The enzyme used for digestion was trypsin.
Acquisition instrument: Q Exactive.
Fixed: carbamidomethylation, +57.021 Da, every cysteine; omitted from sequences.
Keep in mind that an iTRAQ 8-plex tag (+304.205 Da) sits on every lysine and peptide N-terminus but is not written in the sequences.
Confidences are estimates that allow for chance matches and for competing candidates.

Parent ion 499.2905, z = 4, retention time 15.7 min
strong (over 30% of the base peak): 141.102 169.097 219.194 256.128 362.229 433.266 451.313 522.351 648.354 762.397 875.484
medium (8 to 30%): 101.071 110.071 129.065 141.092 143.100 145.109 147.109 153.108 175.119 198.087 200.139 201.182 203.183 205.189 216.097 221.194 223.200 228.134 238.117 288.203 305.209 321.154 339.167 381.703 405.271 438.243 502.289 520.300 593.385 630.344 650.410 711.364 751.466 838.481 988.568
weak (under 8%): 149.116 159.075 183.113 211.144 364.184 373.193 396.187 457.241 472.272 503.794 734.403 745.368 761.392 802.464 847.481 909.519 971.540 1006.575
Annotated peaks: 451.31 (y1); 522.35 (y2); 593.39 (y3); 650.41 (y4); 751.47 (y5); 838.48 (y6); 909.52 (y7); 1006.58 (y8); 503.79 (y8^2); 362.23 (b1); 433.27 (b2); 520.30 (b3); 648.35 (b4); 762.40 (b5); 875.48 (b6); 988.57 (b7); 502.29 (b3-H2O); 630.34 (b4-H2O); 745.37 (b5-NH3); 971.54 (b7-NH3); 405.27 (a2); 734.40 (a5); 847.48 (a6); 129.07 (internal GA); 141.10 (internal PA-CO); 159.08 (internal AS); 169.10 (internal PA); 198.09 (internal SQ-H2O); 200.14 (internal NI-CO); 211.14 (internal IP); 216.10 (internal SQ); 228.13 (internal NI); 238.12 (internal PAS-H2O); 256.13 (internal PAS); 101.07 (Q immonium); 305.21 (intact tag)
Interpretation: GASQNIIPASTGAAK
ID confidence: secure
Alternative assignments: none in contention
Chemical formula: C72[13C]14H148N24[15N]2O27
Monoisotopic mass: 1993.1418 Da
Mass error: -4.4 ppm
Explained intensity: 72%
Bonds covered: 14 of 14
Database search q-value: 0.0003
From protein: glyceraldehyde-3-phosphate dehydrogenase (phosphorylating) (GAPDH, K9J9Z6)
Protein positions: 168-182
Protein's organism: Ctenopharyngodon idella
Measured neutral mass: 1993.133 Da
Stretches of unproven order: none